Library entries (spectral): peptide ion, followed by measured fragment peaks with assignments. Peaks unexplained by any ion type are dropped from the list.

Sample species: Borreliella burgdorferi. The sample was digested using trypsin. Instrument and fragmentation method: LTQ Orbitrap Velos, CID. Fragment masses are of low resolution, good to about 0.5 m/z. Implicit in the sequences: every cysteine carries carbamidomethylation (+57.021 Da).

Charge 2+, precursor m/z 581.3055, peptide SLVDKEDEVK
173.10 187 a2
201.15 155 b2
246.20 332 y2
415.34 115 b4
431.67 124 y7^2
481.23 999 y8^2
490.26 216 y4
572.49 693 p-H2O^2
619.29 209 y5
672.39 127 b6
747.42 375 y6
748.44 118 y6 iso1
787.49 261 b7
788.42 150 b7 iso1
862.42 926 y7
863.40 326 y7 iso1
916.39 787 b8
917.45 372 b8 iso1
961.48 643 y8
962.53 216 y8 iso1
1015.52 371 b9
1016.49 146 b9 iso1
Match probability: 99%

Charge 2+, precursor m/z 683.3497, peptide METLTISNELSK
234.17 26 y2
261.17 46 b2
344.20 36 b3-H2O
362.21 54 b3
457.19 62 b4-H2O
475.14 36 b4
544.51 109 y10-H2O^2
558.30 68 b5-H2O
576.34 49 b5
590.39 101 y5
591.43 21 y5 iso1
659.47 26 y6-H2O
671.42 115 b6-H2O
672.39 25 b6-H2O iso1
674.53 999 p-H2O^2
677.34 351 y6
678.35 35 y6 iso1
758.47 32 b7-H2O
776.40 14 b7
790.43 223 y7
791.50 52 y7 iso1
891.43 327 y8
892.49 103 y8 iso1
1004.46 78 y9
1005.54 36 y9 iso1
1019.44 19 b9
1105.63 209 y10
1106.61 96 y10 iso1
1114.43 42 b10-H2O
1132.53 32 b10
1219.62 17 b11
Match probability: 99%

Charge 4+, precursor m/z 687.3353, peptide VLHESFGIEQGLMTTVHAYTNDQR
506.67 107 b9^2
552.39 107 y9^2
570.91 245 b10^2
579.06 151 y15^3
599.25 208 b11^2
633.36 55 y5
653.55 539 y11^2
656.04 518 b12^2
678.74 302 y18^3
719.10 999 y12^2
721.33 102 b13^2
770.44 46 b7
775.62 327 y13^2
804.14 858 y14^2
822.57 58 b15^2
868.10 439 y15^2
883.44 220 b8
884.53 72 b8 iso1
932.68 143 y16^2
1012.48 97 b9
Match probability: 99%

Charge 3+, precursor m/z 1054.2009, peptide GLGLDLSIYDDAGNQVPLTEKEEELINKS
551.24 25 b6-H2O
638.42 31 b7-H2O
660.46 41 y11^2
751.49 39 b8-H2O
765.67 566 y13^2
769.41 52 b8
936.08 80 y16^2
964.53 101 y17^2
1000.39 168 y18^2
1057.83 37 y19^2
1115.24 300 y20^2
1196.87 999 y21^2
1233.70 37 b12
1253.42 405 y22^2
1296.92 784 y23^2
1350.92 42 b25^2
1353.51 299 y24^2
1411.01 392 y25^2
1496.01 83 y27^2
1529.81 68 y13
1530.87 63 y13 iso1
1631.73 120 b16
1632.76 78 b16 iso1
Match probability: 99%